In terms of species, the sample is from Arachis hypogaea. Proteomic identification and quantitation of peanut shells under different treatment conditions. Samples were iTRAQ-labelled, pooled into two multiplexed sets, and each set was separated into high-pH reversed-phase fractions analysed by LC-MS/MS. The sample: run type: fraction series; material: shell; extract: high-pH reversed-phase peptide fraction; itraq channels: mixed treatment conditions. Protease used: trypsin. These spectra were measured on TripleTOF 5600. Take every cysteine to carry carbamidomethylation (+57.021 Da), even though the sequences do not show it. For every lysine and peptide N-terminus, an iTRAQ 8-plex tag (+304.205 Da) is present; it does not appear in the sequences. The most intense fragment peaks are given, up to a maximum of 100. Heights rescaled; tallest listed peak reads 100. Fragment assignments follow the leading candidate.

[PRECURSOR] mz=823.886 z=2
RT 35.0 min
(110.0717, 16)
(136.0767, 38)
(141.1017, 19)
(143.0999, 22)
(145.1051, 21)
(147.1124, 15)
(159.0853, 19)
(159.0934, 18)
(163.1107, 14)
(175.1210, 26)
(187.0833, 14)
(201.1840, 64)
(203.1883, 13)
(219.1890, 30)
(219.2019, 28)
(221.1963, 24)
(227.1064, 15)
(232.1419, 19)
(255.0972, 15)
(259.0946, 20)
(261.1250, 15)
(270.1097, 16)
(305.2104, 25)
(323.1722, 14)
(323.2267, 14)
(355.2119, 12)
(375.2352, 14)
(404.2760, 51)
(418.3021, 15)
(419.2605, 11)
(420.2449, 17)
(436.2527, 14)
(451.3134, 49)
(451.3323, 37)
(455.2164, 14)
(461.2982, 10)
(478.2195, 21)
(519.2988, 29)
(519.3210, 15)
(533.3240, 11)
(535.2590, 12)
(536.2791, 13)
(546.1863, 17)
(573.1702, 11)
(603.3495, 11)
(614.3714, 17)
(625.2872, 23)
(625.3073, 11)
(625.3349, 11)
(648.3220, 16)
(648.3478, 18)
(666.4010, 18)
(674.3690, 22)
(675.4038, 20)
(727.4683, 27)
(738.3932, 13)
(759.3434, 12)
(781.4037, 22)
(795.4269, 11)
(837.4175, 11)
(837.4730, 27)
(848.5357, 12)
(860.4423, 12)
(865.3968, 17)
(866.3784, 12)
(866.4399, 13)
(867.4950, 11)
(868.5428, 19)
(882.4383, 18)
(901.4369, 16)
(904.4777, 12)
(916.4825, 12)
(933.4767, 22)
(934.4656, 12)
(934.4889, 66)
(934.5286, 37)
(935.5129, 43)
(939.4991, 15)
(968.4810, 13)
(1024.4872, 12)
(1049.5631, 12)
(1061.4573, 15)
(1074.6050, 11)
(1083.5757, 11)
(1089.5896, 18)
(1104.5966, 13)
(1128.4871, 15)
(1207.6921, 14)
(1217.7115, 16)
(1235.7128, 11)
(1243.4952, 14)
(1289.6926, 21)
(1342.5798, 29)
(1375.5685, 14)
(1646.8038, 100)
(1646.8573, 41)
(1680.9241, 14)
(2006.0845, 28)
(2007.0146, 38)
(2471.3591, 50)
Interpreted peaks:
175.1210	y1 +R
232.1419	y2 +G
866.3784	y7
1128.4871	y9 +FD
1243.4952	y10 +D
404.2760	b1 +V
519.2988	b2 +D
781.4037	b4 +FD
1024.4872	b6 +WG
159.0934	Imm-W
305.2104	whole tag
First choice: VDFDWGFQ[Deamidated]DGR (uncertain, 50%)
Observed mass: 1645.757 Da